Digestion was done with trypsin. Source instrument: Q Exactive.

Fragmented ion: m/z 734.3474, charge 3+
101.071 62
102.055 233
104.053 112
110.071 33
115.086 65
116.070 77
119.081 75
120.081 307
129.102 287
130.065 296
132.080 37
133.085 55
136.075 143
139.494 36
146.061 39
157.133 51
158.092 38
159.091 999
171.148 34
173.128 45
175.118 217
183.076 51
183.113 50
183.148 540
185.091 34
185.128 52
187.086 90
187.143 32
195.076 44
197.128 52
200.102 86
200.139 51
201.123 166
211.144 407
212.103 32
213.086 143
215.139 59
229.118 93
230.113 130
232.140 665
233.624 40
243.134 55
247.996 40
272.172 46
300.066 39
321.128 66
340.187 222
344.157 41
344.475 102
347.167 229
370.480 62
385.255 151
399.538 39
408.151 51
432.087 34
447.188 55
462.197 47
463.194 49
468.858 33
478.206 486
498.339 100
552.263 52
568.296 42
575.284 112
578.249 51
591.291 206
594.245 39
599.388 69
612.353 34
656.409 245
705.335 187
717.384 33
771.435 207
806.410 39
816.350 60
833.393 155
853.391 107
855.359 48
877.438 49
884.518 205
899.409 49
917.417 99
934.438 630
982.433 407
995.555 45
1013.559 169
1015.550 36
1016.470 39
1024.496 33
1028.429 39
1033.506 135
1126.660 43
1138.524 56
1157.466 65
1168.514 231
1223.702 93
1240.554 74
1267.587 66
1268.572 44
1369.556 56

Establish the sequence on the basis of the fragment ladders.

Precursor at m/z 734.3474 and 3+, hence neutral mass 2200.020 Da.

y fragments, read from the C-terminus, starting with one water and one proton (19.018):
y1 175.118: +156.100 = R
y2 232.140: +57.022 = G
y3 347.167: +115.027 = possibly D
y4 478.206: +131.039 = M
y5 591.291: +113.085 = L/I
y6 705.335: +114.044 = N
y7 833.393: +128.058 = Q
y8 934.438: +101.045 = T
y9 1033.506: +99.068 = V
Between the last y ion and the whole peptide (MH+): 1167.52 = a gap that this step does not resolve

b series, read from the N-terminus, starting from a proton (1.007):
b 462.197: +461.190 = a gap that this step does not resolve
b 575.284: +113.087 = L/I
b 853.391: +278.107 = a gap that fits D + Y, or F + M (order open)
b 982.433: +129.042 = E
b 1168.514: +186.081 = W
b 1267.587: +99.073 = V

Reading, N- to C-terminus: [461.190 Da]L[278.107 Da]EWVTQNLM[115.027 Da]GR (unresolved stretches are given as masses). Mass does not tell L from I, so L stands for either.

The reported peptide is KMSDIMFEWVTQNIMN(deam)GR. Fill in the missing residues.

The gap of 461.190 is KMSD, calculated 461.194.
The gap of 278.107 is MF, calculated 278.109.
The gap of 115.027 is N(deam), calculated 115.027.
Its calculated mass is 2200.012 Da, and the precursor gives 2200.020.

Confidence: firm
Peak assignments:
175.118  y1
232.140  y2
347.167  y3
478.206  y4
591.291  y5
705.335  y6
833.393  y7
934.438  y8
1033.506  y9
462.197  b4
575.284  b5
853.391  b7
982.433  b8
1168.514  b9
1267.587  b10
158.092  y1-NH3
917.417  y8-NH3
173.128  internal-VT-CO
183.113  internal-VT-H2O
201.123  internal-VT
212.103  internal-TQ-H2O
229.118  internal-DI
230.113  internal-TQ
344.157  internal-TQN
447.188  internal-MSDI
463.194  internal-FEW
101.071  imm(Q)
102.055  imm(E)
104.053  imm(M)
120.081  imm(F)
159.091  imm(W)